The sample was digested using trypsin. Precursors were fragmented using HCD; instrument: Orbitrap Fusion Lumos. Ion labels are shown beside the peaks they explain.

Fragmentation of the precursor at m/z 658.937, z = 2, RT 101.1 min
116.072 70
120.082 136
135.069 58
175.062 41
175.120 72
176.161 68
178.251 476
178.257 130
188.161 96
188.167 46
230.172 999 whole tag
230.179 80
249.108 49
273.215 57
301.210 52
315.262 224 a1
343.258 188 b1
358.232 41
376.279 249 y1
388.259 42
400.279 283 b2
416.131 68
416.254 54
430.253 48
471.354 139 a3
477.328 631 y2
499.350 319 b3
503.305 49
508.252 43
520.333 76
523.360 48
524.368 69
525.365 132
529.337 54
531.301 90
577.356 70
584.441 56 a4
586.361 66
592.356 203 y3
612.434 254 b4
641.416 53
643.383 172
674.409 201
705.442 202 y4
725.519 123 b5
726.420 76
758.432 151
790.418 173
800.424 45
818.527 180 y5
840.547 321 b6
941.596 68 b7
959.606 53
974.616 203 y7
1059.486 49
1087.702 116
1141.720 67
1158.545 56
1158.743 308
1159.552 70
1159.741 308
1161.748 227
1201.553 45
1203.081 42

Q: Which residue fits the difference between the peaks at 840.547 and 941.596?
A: Gap of 101.049 observed, consistent with residue mass 101.048 for threonine (T).

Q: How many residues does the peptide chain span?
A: 8 residues.

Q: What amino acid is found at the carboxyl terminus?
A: That is lysine (K).

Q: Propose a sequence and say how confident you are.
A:
1) [+229.1629]-LGVLLDTK[+229.1629]: 99%

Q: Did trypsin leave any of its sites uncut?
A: No missed cleavages.

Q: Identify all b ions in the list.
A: b1, b2, b3, b4, b5, b6 and b7.

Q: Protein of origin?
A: Pyruvate kinase (Dhaf_2755, B8FWG8), residues 61 to 68.

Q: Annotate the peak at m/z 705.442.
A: The signal at m/z 705.442 corresponds to y4, namely the last 4 residues (LDTK), charge 1+.